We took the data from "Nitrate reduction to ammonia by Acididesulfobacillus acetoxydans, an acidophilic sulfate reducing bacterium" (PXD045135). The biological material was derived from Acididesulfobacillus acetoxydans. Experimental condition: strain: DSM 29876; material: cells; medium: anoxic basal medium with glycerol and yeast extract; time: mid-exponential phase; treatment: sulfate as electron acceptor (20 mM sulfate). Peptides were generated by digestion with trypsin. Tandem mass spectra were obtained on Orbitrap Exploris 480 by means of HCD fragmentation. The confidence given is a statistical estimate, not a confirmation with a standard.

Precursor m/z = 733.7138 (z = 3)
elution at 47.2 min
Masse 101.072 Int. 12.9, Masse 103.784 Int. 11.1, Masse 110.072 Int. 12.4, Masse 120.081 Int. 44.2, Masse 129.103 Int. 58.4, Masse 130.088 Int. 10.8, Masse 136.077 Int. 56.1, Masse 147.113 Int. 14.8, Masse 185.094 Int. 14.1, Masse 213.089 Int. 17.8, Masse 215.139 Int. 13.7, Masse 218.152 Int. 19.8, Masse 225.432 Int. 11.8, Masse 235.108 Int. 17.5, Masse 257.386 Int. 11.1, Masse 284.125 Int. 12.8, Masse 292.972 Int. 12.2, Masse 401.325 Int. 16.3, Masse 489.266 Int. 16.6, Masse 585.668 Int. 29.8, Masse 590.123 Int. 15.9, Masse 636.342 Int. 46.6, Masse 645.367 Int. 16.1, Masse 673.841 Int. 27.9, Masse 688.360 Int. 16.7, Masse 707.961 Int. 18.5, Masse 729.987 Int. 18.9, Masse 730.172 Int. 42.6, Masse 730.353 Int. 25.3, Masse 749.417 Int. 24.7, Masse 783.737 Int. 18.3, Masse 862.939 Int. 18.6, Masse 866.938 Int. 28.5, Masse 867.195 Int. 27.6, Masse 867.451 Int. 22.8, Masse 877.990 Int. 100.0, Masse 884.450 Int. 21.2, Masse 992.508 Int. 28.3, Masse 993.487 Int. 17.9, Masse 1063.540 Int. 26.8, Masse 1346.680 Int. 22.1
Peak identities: 101.07 (imm(Q)); 120.08 (imm(F)); 129.10 (y1-H2O); 130.09 (y1-NH3); 136.08 (imm(Y)); 147.11 (y1); 218.15 (y2); 235.11 (b2); 284.13 (int(PDA)); 489.27 (y5); 636.34 (y6); 673.84 (y13^2+); 688.36 (b7-H2O); 749.42 (y7); 992.51 (y9); 1063.54 (y10); 1346.68 (y13)
Proposed peptide: YASLATVFPDAADQLFEAAAK
Chance of being right: 90%
Modifications: none
Precursor mass error: +13.6 ppm
Cleavages seen: 9 of 20
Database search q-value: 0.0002
Source protein: Pyruvate:ferredoxin oxidoreductase (DEACI_1060, A0A8S0XVN2)
Residues: 1139-1159
Protein's organism: Acididesulfobacillus acetoxydans